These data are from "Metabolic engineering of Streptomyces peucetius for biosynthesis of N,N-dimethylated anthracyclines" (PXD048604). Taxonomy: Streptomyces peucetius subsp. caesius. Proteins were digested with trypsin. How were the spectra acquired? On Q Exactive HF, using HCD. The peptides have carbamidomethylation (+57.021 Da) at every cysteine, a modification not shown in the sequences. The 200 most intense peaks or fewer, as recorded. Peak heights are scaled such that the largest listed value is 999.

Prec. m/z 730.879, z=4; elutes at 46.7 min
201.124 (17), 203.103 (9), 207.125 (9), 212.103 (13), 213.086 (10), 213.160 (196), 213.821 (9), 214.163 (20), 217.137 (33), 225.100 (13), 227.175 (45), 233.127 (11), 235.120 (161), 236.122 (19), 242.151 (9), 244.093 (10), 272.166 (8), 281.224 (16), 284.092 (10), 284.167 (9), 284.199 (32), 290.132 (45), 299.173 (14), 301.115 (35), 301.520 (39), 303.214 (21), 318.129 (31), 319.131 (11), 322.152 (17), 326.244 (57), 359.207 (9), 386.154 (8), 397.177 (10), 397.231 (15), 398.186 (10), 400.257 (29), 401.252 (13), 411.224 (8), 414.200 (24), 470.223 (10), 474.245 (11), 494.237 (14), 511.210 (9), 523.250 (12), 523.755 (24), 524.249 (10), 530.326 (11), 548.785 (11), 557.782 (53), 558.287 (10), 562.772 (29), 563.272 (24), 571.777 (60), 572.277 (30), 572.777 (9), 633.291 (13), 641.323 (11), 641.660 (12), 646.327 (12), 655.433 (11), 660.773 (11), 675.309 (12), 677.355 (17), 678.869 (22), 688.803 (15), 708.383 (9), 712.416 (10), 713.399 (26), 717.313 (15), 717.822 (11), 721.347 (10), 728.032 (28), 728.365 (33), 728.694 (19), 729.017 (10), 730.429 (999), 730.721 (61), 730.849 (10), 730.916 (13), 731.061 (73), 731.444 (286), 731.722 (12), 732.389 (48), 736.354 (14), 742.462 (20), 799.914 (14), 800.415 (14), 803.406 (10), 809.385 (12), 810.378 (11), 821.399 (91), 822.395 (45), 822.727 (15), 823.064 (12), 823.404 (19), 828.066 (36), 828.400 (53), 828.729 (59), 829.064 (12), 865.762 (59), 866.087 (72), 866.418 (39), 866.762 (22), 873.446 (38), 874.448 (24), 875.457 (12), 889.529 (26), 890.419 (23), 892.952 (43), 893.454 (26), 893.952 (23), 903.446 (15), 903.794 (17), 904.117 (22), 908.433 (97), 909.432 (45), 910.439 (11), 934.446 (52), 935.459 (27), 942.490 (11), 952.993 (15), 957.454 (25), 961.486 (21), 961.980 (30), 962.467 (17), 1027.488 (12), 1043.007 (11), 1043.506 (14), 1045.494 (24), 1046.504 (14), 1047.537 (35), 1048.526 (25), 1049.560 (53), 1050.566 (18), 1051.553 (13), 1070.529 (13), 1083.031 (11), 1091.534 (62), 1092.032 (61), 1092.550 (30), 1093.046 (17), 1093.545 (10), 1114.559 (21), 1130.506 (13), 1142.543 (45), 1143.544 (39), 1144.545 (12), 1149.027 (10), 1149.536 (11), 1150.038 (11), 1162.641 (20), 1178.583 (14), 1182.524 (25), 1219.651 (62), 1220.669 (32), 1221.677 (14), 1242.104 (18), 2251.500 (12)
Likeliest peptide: VLILGQDPYHGEGQGHGLCFSVRPGVK (confidence 99%)
Mods: only the fixed ones
Intensity explained: 27%
Backbone bonds with an ion: 18 of 26
Precursor neutral mass: 2919.487 Da
Order not fixed by the main ion series: V1-L2, G5-Q6, G11-E12, G13-G15, V22-R23, G25-K27
Assigned peaks: b2 213.160; y20 2+ 1091.534; y11 1219.651; y20 2+ isotope 1092.032; y23 3+ 2nd isotope 828.729; y24 3+ 865.762; b3 326.244; y23 3+ isotope 828.400; y9 1049.560; y17 2+ 892.952; b24 3+ 873.446; y23 3+ 828.066; GQD internal 301.115; y20 3+ isotope 728.365; ILG internal 284.199; y18 2+ isotope 961.980; y4 400.257; y20 3+ 728.032; y8 889.529; y17 2+ isotope 893.454; LGQD internal 414.200; y17 2+ 2nd isotope 893.952; y12 2+ 678.869; y18 2+ 961.486; y7 742.462; y10 1162.641; b2 isotope 214.163; y20 3+ 2nd isotope 728.694; y9 isotope 1050.566; y25 3+ 903.446; LGQ internal 299.173; y15 2+ 799.914; y19 2+ isotope 1043.506; y15 2+ isotope 800.415; y18 3+ isotope 641.660; y23 3+ 3rd isotope 829.064; y21 2+ isotope 1149.536; y21 2+ 2nd isotope 1150.038; y6 655.433; y20-NH3 2+ 1083.031; y18 3+ 641.323; y19 2+ 1043.007; PYH internal 398.186; GEG internal 244.093; y21 2+ 1149.027
Probable second peptide in the scan: MWPHSPMVGFDR/2 at m/z 730.34, with b2 318.129; y4 494.237; y7 821.399; y8 908.433; y9 1045.494; y10 1142.543